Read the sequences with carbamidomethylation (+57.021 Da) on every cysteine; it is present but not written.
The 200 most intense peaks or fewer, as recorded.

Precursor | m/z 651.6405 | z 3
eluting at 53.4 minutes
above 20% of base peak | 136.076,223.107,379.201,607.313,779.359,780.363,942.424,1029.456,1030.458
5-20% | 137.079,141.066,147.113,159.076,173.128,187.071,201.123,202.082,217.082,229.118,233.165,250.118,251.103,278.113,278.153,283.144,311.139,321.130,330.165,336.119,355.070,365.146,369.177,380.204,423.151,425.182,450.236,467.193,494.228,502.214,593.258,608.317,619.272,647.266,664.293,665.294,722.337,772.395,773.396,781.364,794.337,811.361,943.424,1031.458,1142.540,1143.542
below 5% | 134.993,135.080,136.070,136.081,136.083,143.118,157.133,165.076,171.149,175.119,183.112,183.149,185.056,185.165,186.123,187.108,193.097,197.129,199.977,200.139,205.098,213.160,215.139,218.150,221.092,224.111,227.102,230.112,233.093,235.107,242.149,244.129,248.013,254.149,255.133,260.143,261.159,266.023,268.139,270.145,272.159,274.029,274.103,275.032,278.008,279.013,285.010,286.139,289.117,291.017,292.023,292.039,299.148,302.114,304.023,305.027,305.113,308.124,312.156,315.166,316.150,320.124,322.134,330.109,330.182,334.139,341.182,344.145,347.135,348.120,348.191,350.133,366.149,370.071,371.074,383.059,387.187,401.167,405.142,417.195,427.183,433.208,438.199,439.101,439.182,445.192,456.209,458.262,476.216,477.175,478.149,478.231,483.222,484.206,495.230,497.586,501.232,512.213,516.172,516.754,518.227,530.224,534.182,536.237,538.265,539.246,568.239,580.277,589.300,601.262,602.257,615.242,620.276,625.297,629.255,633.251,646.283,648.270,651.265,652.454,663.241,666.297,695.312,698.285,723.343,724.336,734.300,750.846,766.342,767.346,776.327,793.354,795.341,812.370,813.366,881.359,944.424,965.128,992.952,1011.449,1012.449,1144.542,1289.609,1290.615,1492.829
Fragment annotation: y1 +K 147.113, y2 +M 278.153, y3 +T 379.201, y4 +D 494.228, y5 +L 607.313, y6 +D 722.337, y7 +G 779.359, y8 +Y 942.424, y9 +S 1029.456, y10 +I 1142.540, y11 +F 1289.609, b2 +AD 187.071, b4 +LS 387.187, b5 +N 501.232, b6 +Y 664.293, b7 +F 811.361, y2-H2O 260.143, y4-H2O 476.216, y5-H2O 589.300, y9-H2O 1011.449, b4-H2O 369.177, b5-H2O 483.222, b5-NH3 484.206, b6-H2O 646.283, b6-NH3 647.266, b7-H2O 793.354, b7-NH3 794.337, a2 159.076, a3 272.159, internal LS-CO 173.128, internal LS-H2O 183.112, internal YG-CO 193.097, internal LS 201.123, internal SN 202.082, internal DT 217.082, internal YG 221.092, internal SY-CO 223.107, internal DL 229.118, internal TM 233.093, internal FI-CO 233.165, internal NY-CO 250.118, internal SY 251.103, internal FI 261.159, internal NY 278.113, internal YF-CO 283.144, internal GDL 286.139, internal SYG 308.124, internal YF 311.139, internal LDT-H2O 312.156, internal LSN 315.166, internal DLS 316.150, internal DTM-H2O 330.109, internal LDT 330.165, internal FIS-H2O 330.182, internal YGD 336.119, internal DLD 344.145, internal SNY-H2O 347.135, internal DTM 348.120, internal FIS 348.191, internal SNY 365.146, internal GDLD 401.167, internal SYGD 423.151, internal NYF 425.182, internal DLDT 445.192, internal LSNY 478.231, internal SNYF 512.213, internal NYFI 538.265, imm(Y) 136.076, imm(Y) iso1 137.079, internal SY-CO iso1 224.111, internal SNY iso1 366.149, y3 iso1 380.204, y4 iso1 495.230, y5 iso1 608.317, b6-NH3 iso1 648.270, b6 iso1 665.294, b6 iso2 666.297, y6 iso1 723.343, y7 iso1 780.363, y7 iso2 781.364, b7-NH3 iso1 795.341, b7 iso1 812.370, b7 iso2 813.366, y8 iso1 943.424, y8 iso2 944.424, y9-H2O iso1 1012.449, y9 iso1 1030.458, y9 iso2 1031.458, y10 iso1 1143.542, y10 iso2 1144.542, y11 iso1 1290.615
Candidate sequences:
1. ADLSNYFISYGDLDTMK (secure, 99%)
Modifications: none; Calculated mass: 1951.8873 Da; Matched intensity: 76%; Bonds covered: 14 of 16; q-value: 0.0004; Source protein: ABC transporter, solute-binding protein (msmE, C7G6G6); Location: 154-170; Taxon: Roseburia intestinalis; Residues whose order the peaks leave open: A1-D2, L3-S4

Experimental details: In terms of species, the sample is from Roseburia intestinalis L1-82. The sample: strain: L1-82; genome: PRJNA30005; medium: YCFA with 0.5% acetylated galactoglucomannan; time: mid-exponential phase. The proteins were cleaved with trypsin. Fragmentation by HCD; spectra measured on Q Exactive.